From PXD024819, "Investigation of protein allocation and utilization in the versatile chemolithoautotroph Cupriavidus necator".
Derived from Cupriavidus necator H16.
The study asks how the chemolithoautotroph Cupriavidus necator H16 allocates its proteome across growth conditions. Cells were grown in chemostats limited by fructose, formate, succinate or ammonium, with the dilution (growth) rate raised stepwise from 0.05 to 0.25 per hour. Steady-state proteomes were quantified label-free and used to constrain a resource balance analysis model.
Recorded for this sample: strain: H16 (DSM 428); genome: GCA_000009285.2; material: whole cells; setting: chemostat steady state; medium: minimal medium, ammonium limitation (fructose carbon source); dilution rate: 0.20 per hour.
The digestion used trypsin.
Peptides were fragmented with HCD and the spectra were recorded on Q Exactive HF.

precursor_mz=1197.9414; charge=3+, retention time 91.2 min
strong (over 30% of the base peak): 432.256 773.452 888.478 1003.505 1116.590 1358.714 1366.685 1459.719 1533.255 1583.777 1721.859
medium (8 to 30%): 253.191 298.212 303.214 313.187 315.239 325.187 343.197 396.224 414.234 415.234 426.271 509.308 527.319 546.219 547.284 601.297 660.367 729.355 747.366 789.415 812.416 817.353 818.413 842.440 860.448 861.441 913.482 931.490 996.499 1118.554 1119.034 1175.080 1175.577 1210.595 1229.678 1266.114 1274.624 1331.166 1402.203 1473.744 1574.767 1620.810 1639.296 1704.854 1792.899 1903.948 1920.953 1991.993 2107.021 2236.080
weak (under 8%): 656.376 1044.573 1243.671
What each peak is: y2 at 303.214 | y3 at 432.256 | y4 at 547.284 | y5 at 660.367 | y6 at 773.452 | y7 at 888.478 | y8 at 1003.505 | y9 at 1116.590 | y10 at 1229.678 | y11 at 1358.714 | y12 at 1473.744 | y13 at 1620.810 | y14 at 1721.859 | y14(2+) at 861.441 | y15 at 1792.899 | y16 at 1920.953 | y17 at 1991.993 | y17(2+) at 996.499 | y18 at 2107.021 | y19 at 2236.080 | y20(2+) at 1175.080 | y21(2+) at 1210.595 | y22(2+) at 1274.624 | y23(2+) at 1331.166 | y24(2+) at 1366.685 | y25(2+) at 1402.203 | y26(2+) at 1459.719 | y27(2+) at 1533.255 | y28(2+) at 1583.777 | b3 at 298.212 | b4 at 426.271 | b5 at 527.319 | b7 at 789.415 | b8 at 860.448 | b9 at 931.490 | b10 at 1044.573 | b12 at 1243.671 | y3-NH3 at 415.234 | y22-NH3(2+) at 1266.114 | y28-H2O(2+) at 1574.767 | y29-NH3(2+) at 1639.296 | b5-H2O at 509.308 | b6-H2O at 656.376 | b8-H2O at 842.440 | b9-H2O at 913.482 | internal-ALQ at 313.187 | internal-LQT-H2O at 325.187 | internal-LQT at 343.197 | internal-ALQT at 414.234 | y20(2+) iso1 at 1175.577
Candidates:
  LALQTFDAALQALEDAQATFDEILN[Deamidated]DLLDEKR	high
Modified residues: deamidation on N25
Calculated mass: 3590.7992 Da
Matched intensity: 89%
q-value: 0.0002
Protein match: Uncharacterized protein (H16_B1963, Q0JZS9)
Stretches of unproven order: L1-L3, K31-R32